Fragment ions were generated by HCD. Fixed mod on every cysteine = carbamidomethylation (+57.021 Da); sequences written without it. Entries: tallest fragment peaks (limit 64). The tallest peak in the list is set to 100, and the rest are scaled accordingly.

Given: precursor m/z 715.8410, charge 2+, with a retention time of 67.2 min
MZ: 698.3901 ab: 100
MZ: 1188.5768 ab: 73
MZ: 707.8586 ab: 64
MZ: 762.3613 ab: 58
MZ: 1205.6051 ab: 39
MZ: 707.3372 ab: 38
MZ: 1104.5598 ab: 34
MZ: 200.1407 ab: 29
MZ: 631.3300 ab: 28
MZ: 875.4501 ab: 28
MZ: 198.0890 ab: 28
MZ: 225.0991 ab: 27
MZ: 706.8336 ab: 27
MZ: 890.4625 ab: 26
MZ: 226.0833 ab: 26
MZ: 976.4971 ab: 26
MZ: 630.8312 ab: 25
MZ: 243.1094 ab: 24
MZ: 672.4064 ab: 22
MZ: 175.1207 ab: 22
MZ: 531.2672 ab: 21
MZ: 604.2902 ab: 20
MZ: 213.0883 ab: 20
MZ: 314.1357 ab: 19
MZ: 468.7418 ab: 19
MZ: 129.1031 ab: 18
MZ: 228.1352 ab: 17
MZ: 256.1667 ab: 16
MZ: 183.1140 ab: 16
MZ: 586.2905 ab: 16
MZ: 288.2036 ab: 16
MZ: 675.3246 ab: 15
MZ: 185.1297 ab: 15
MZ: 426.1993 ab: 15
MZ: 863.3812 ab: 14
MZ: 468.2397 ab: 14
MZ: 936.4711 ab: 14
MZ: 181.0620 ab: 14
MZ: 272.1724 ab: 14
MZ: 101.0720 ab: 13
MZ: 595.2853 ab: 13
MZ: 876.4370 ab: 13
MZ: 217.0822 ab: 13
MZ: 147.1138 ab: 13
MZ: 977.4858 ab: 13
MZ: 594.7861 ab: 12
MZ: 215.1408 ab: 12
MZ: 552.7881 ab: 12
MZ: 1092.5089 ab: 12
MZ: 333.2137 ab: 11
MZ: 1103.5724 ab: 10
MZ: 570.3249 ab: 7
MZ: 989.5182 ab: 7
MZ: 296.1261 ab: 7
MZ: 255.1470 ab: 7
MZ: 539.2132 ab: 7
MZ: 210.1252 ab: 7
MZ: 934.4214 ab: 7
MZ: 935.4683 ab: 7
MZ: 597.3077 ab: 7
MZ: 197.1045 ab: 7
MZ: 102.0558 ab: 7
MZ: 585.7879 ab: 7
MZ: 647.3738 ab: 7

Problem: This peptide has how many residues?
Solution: 13 amino acid residues.

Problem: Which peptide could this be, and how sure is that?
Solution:
- QNPDTLSAMSNPR (99%)

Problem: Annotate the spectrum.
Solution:
101.0720: a1+
175.1207: y1+
225.0991: b2-H2O+
226.0833: b2-NH3+
243.1094: b2+
255.1470: y2-NH3+
272.1724: y2+
296.1261: internal PDT-H2O
314.1357: internal PDT
539.2132: b5-NH3+
585.7879: y11-H2O++
586.2905: y5-H2O+
594.7861: y11++
595.2853: y11++ 13C
604.2902: y5+
675.3246: y6+
706.8336: precursor-H2O++
707.3372: precursor-NH3++
762.3613: y7+
875.4501: y8+
976.4971: y9+
1188.5768: y11+